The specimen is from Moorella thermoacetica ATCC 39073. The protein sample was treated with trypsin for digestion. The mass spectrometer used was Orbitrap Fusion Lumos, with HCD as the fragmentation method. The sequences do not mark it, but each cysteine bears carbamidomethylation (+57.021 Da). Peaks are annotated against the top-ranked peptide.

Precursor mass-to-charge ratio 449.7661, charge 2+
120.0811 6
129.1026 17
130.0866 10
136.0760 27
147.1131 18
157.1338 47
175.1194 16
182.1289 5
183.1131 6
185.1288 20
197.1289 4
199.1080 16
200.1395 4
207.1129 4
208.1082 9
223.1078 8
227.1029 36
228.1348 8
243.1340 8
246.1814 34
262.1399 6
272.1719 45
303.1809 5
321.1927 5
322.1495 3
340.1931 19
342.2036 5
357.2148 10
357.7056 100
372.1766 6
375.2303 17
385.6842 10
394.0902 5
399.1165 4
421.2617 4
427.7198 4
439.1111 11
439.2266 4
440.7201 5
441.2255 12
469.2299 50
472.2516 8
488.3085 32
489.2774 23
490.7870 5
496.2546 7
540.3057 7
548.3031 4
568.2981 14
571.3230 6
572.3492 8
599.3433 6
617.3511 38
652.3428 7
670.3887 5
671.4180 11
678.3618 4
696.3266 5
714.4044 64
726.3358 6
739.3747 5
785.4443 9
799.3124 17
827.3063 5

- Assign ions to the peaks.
  129.1026 [y1-H2O] | 130.0866 [y1-NH3] | 147.1131 [y1] | 157.1338 [a2] | 185.1288 [b2] | 199.1080 [internal PE-CO] | 227.1029 [internal PE] | 243.1340 [internal EI] | 246.1814 [y2] | 342.2036 [internal IEV] | 357.2148 [y3-H2O] | 357.7056 [y6++] | 372.1766 [internal EIE] | 469.2299 [internal PEIE] | 488.3085 [y4] | 568.2981 [internal PEIEV] | 599.3433 [y5-H2O] | 617.3511 [y5] | 714.4044 [y6] | 785.4443 [y7]

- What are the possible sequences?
  LAPEIEVK
Confidence in the match: firm, 99%